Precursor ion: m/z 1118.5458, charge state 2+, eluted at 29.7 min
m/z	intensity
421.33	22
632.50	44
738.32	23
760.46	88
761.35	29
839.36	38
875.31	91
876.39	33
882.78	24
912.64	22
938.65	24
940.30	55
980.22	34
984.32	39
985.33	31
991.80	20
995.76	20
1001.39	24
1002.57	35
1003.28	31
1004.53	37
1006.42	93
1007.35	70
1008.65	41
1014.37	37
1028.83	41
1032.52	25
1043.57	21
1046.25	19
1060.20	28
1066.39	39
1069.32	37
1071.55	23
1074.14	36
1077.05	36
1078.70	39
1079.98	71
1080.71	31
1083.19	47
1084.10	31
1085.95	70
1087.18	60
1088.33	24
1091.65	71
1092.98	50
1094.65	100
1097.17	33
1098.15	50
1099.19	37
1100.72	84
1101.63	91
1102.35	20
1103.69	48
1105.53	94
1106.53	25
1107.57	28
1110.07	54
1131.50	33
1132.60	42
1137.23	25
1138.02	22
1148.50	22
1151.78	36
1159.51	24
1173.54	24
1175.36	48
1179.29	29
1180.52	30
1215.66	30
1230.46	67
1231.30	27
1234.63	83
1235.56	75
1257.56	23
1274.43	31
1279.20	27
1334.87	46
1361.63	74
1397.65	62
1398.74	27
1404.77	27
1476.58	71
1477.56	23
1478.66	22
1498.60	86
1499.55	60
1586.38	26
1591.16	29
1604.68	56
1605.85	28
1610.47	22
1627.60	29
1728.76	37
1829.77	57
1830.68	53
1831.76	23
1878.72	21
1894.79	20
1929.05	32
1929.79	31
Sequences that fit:
  GHIVTTETYEVMDGASGEVIK (firm)
Chemical formula: C96H154N24O35S
Calculated monoisotopic mass: 2235.0729 Da
Error: +1.8 ppm
Bond coverage: 12 of 20
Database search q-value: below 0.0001
Residues the ladder does not order: G1-I3, G14-A15, S16-K21
Interpreted peaks: b7 (738.32); y8 (760.46); y8 isotope (761.35); b8 (839.36); y9 (875.31); y9 isotope (876.39); b9 (1002.57); y10 (1006.42); y10 isotope (1007.35); y11 (1105.53); y11 isotope (1106.53); b10 (1131.50); b11 (1230.46); b11 isotope (1231.30); y12 (1234.63); y12 isotope (1235.56); b12 (1361.63); y13 (1397.65); y13 isotope (1398.74); b13 (1476.58); b13 isotope (1477.56); y14 (1498.60); y14 isotope (1499.55); b15 (1604.68); b15 isotope (1605.85); y15 (1627.60); y16 (1728.76); y17 (1829.77); y17 isotope (1830.68); y18 (1929.05)

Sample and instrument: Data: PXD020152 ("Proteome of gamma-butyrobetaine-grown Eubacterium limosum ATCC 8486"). The specimen is from Eubacterium limosum. Recorded for this sample: strain: ATCC 8486; genome: CP019962.1; material: cells; treatment: gamma-butyrobetaine as growth substrate; dose: 50 mM; medium: defined anaerobic low salt medium. Digested with trypsin. The mass spectrometer used for acquisition was Orbitrap Fusion. MS2 resolution: low (0.5 m/z tolerance).